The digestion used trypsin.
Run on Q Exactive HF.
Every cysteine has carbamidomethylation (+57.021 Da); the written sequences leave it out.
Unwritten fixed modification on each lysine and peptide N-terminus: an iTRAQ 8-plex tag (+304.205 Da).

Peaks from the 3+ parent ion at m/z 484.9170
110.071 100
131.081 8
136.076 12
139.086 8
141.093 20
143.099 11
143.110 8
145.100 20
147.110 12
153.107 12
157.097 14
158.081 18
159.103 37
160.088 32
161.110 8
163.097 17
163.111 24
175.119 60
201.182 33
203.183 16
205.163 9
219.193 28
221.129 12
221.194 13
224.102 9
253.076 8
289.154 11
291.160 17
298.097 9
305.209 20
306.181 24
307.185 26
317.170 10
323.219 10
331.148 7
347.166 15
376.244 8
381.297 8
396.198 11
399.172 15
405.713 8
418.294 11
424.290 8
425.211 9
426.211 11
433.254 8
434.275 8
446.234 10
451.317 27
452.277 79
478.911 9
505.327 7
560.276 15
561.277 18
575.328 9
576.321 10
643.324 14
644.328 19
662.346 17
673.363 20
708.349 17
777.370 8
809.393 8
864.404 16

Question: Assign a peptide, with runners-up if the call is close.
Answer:
#1 FHSDSSVVDR - 0.98

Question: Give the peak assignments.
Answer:
- Imm-H, 110.071
- y1, 175.119
- intact tag, 305.209
- b4(2+), 396.198
- a1, 424.290
- b1, 452.277
- precursor-H2O(3+), 478.911
- y6-H2O, 644.328
- y6, 662.346
- y7, 777.370
- y8, 864.404

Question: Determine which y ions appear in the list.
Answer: y1, y6, y7 and y8.

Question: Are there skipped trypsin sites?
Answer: No site was missed.

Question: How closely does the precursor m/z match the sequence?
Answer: The calculated value is m/z 484.9177, and the resulting error is -1.4 ppm.